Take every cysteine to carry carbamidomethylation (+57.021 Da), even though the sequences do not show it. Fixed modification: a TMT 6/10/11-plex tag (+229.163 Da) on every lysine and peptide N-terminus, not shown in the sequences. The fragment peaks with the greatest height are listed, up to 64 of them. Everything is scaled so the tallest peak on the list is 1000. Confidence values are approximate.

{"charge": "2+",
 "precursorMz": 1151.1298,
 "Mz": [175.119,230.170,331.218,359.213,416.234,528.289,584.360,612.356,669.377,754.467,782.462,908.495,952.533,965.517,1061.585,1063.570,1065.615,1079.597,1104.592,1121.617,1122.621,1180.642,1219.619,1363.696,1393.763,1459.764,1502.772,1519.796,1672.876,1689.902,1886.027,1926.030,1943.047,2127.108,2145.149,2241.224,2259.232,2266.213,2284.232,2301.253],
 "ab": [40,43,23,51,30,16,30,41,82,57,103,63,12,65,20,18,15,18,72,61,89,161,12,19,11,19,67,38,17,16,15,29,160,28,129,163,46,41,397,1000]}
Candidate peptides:
* EGPVGLP(ox)GIDGRP(ox)GPIGPAGAR: moderate, 70%
Precursor neutral mass: 2300.245 Da
Assigned peaks:
| m/z | ion |
|---|---|
| 2301.253 | parent |
| 1180.642 | b10 |
| 1943.047 | y21 |
| 782.462 | b6 |
| 669.377 | b5 |
| 1104.592 | y12-NH3 |
| 1502.772 | y16-NH3 |
| 908.495 | y10 |
| 1121.617 | y12 |
| 754.467 | a6 |
| 359.213 | b1 |
| 230.170 | tag ion |
| 612.356 | b4 |
| 175.119 | y1 |
| 1519.796 | y16 |
| 416.234 | b2 |
| 584.360 | a4 |
| 1926.030 | y21-NH3 |
| 331.218 | a1 |
| 1672.876 | y18-NH3 |
| 528.289 | y6 |
| 1689.902 | y18 |
| 1886.027 | y20 |
| 1065.615 | b9 |
| 952.533 | b8 |
| 1219.619 | y13-NH3 |
| 1393.763 | b12 |

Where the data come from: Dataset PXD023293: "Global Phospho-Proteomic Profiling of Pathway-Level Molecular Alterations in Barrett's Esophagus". Sample origin: Homo sapiens. Sample details: material: esophageal biopsy; multiplexed: Barrett's esophagus, paired adjacent normal and non-Barrett's control biopsies. Digested with trypsin. Acquired on Q Exactive HF-X. Fragment peaks have been charge-reduced to 1+ wherever their charge could be determined.